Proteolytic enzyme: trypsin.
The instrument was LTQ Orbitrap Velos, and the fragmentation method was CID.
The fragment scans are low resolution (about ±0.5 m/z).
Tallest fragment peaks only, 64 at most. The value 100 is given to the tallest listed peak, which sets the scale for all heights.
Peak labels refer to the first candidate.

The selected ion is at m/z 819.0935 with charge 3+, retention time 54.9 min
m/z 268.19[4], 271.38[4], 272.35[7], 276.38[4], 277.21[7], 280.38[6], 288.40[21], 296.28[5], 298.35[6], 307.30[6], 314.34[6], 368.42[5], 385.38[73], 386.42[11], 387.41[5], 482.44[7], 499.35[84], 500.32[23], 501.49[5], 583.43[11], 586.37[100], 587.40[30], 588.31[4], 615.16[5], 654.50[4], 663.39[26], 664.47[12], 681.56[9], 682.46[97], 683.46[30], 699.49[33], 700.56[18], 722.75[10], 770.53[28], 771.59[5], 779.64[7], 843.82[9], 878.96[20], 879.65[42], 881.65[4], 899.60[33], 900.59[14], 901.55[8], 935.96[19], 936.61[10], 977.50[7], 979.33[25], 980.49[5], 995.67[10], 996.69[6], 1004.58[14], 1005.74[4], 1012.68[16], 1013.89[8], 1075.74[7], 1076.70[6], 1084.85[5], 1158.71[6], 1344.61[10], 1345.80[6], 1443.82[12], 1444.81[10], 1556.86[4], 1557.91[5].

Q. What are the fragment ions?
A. 288.40 y2, 368.42 y3-NH3, 385.38 y3, 386.42 y3 M+1, 482.44 y4-NH3, 499.35 y4, 500.32 y4 M+1, 583.43 b2, 586.37 y5, 587.40 y5 M+1, 654.50 a3, 681.56 y6-H2O, 682.46 b3, 683.46 b3 M+1, 699.49 y6, 700.56 y6 M+1, 722.75 b10++ or y13-NH3++, 770.53 y7, 771.59 y7 M+1, 779.64 b4, 843.82 b12++, 881.65 y8-H2O, 899.60 y8, 900.59 y8 M+1, 935.96 b14++, 977.50 b6-H2O, 979.33 b15++, 995.67 b6 or y9-NH3, 1012.68 y9, 1075.74 b17-H2O++, 1084.85 b17++, 1158.71 b7, 1344.61 b9, 1345.80 b9 M+1, 1443.82 b10, 1444.81 b10 M+1, 1556.86 b11, 1557.91 b11 M+1

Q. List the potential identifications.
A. [+304.2054]-DYVPDTYADVIEALSNPIR
Match probability: 0.99
Other candidates: n/a